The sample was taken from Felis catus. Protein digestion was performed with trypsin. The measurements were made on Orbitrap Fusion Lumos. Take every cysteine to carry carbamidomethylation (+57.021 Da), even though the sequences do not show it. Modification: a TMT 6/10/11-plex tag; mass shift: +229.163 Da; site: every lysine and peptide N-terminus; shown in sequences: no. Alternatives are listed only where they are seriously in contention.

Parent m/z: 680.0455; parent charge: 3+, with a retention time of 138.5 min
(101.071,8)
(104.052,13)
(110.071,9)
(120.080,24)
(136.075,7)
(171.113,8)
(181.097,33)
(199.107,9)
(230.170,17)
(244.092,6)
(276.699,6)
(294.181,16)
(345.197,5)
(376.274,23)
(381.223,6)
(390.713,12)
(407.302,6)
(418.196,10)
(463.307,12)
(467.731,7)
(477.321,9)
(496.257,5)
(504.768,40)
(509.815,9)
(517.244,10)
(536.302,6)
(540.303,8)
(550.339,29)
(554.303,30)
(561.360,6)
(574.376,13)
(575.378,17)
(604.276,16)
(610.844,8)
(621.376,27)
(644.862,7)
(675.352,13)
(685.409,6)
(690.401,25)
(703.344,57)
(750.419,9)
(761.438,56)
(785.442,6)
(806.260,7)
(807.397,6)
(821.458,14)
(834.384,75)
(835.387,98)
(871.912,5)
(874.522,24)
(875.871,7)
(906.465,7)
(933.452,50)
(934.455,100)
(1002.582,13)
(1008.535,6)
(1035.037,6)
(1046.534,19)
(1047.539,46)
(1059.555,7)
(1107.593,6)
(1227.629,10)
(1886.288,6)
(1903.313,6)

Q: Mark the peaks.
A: y(1) +K at 376.274, y(2) +S at 463.307, y(3) +S at 550.339, y(4) +A at 621.376, y(5) +E at 750.419, y(6) +A at 821.458, b(3) +AFL at 561.360, b(4) +E at 690.401, b(5) +A at 761.438, b(6) +L at 874.522, b(7) +Q at 1002.582, imm. Q at 101.071, imm. F at 120.080, whole tag at 230.170

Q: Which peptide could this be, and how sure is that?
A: AFLEALQSQAEASSK
Certainty: high

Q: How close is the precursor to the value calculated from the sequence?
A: Using the theoretical m/z of 680.0455, one obtains an error of -0.1 ppm.

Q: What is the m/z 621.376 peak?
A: Peak at m/z 621.376, assigned y(4): the last 4 residues (ASSK), charge 1+.

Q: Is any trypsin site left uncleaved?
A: Count: 0.

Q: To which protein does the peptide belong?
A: Histidine kinase/HSP90-like ATPase domain-containing protein (TRAP1, A0ABI7WSF0), residues 196 to 210.